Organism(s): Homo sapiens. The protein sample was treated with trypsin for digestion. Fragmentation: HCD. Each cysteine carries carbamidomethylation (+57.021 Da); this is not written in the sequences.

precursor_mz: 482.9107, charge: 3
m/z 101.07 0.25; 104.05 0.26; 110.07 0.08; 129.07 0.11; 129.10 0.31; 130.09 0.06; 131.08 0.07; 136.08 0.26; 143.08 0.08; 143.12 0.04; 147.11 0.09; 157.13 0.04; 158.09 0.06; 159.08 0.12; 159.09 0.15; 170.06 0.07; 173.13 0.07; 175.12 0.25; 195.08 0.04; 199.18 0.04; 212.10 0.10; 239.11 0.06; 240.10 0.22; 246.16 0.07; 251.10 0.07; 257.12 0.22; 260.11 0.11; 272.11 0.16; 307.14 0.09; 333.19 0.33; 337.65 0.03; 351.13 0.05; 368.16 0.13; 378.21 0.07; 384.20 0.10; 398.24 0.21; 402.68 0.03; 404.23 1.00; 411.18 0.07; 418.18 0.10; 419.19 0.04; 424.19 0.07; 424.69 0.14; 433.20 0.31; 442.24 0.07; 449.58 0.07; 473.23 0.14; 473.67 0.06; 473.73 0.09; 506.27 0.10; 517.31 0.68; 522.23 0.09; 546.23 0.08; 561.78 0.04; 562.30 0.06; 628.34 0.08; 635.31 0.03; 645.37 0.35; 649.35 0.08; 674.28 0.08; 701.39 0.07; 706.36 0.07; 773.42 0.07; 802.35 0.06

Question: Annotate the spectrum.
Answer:
m/z 175.12: y1
m/z 246.16: y2
m/z 333.19: y3
m/z 404.23: y4
m/z 517.31: y5
m/z 645.37: y6
m/z 773.42: y7
m/z 159.08: b2
m/z 418.18: b4
m/z 546.23: b5
m/z 802.35: b7
m/z 158.09: y1-NH3
m/z 628.34: y6-NH3
m/z 378.21: y7-H2O^2
m/z 442.24: y8-H2O^2
m/z 506.27: y9-H2O^2
m/z 272.11: b3-H2O
m/z 131.08: a2
m/z 257.12: internal QQ
m/z 260.11: internal MQ
m/z 101.07: immonium Q
m/z 104.05: immonium M

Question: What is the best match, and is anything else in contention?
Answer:
  ASMQQQQQLASAR: 0.99

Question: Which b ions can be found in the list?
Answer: b2, b4, b5 and b7.

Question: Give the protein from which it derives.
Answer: Chromatin target of PRMT1 protein (CHTOP, Q9Y3Y2), residues 39 to 51.